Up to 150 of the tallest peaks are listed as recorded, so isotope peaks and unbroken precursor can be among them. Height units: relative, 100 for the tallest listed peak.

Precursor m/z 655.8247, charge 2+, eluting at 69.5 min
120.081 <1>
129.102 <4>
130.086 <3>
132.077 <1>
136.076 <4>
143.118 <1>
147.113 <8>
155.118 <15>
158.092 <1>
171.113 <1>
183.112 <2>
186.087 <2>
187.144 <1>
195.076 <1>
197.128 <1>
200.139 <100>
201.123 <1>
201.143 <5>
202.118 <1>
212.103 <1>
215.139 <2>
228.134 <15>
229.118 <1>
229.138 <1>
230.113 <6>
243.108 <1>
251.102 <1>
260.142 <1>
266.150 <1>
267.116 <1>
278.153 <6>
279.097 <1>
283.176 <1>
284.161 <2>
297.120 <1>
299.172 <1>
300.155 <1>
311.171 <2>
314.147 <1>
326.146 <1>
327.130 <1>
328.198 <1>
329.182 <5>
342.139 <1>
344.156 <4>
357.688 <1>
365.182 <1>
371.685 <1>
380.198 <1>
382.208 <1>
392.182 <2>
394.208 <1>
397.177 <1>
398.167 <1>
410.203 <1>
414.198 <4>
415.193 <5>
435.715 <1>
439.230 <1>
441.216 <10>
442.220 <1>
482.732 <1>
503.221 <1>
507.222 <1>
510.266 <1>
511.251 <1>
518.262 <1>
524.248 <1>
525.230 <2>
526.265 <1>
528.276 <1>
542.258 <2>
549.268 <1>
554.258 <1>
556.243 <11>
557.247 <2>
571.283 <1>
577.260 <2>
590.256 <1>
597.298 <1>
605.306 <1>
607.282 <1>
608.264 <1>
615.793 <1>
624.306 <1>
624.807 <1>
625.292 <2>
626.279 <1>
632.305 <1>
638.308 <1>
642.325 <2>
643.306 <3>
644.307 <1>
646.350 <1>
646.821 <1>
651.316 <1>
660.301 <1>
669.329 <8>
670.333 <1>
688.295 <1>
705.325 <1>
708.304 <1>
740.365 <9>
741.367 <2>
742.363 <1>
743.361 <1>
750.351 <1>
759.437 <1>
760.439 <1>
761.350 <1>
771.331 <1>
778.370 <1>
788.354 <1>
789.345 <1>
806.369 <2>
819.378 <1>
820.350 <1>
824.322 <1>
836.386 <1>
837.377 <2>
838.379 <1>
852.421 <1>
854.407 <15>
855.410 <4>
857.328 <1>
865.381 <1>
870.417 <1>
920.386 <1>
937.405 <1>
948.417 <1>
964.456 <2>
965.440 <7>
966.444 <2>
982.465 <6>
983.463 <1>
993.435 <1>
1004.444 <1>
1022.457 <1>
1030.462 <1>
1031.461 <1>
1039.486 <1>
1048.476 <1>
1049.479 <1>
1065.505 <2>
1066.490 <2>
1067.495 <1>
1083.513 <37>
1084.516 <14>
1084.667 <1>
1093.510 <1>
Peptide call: [+57.0215]-GITQNALDYMK [doubtful, 30%]
Explained peaks:
129.102  y1-H2O
130.086  y1-NH3
136.076  Imm-Y
147.113  y1
158.092  internal NA-CO
186.087  internal NA
187.144  internal IT-CO
197.128  internal IT-H2O
200.139  a2
201.123  internal LD-CO
201.143  a2 M+1
202.118  internal TQ-CO
212.103  internal TQ-H2O
215.139  internal IT
228.134  b2
229.118  internal LD
229.138  b2 M+1
230.113  internal TQ
243.108  internal QN
251.102  internal DY-CO
260.142  y2-H2O
278.153  y2
279.097  internal DY
299.172  internal NAL
300.155  internal ALD
311.171  b3-H2O
314.147  internal QNA
326.146  internal TQN-H2O
329.182  b3
344.156  internal TQN
392.182  internal LDY
414.198  internal NALD
415.193  internal TQNA
439.230  b4-H2O
441.216  y3
442.220  y3 M+1
482.732  y8-H2O^2
542.258  y9^2
554.258  b5-NH3
556.243  y4
557.247  y4 M+1
571.283  b5
624.306  b6-H2O
625.292  b6-NH3
642.325  b6
646.821  precursor-H2O^2
651.316  y5-H2O
669.329  y5
670.333  y5 M+1
740.365  y6
741.367  y6 M+1
837.377  y7-NH3
838.379  y7-NH3 M+1
852.421  b8-H2O
854.407  y7
855.410  y7 M+1
964.456  y8-H2O
965.440  y8-NH3
966.444  y8-NH3 M+1
982.465  y8
983.463  y8 M+1
1065.505  y9-H2O
1066.490  y9-NH3
1067.495  y9-NH3 M+1
1083.513  y9
1084.516  y9 M+1

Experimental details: The enzyme used for digestion was trypsin. Data were collected with HCD fragmentation on Orbitrap Exploris 480.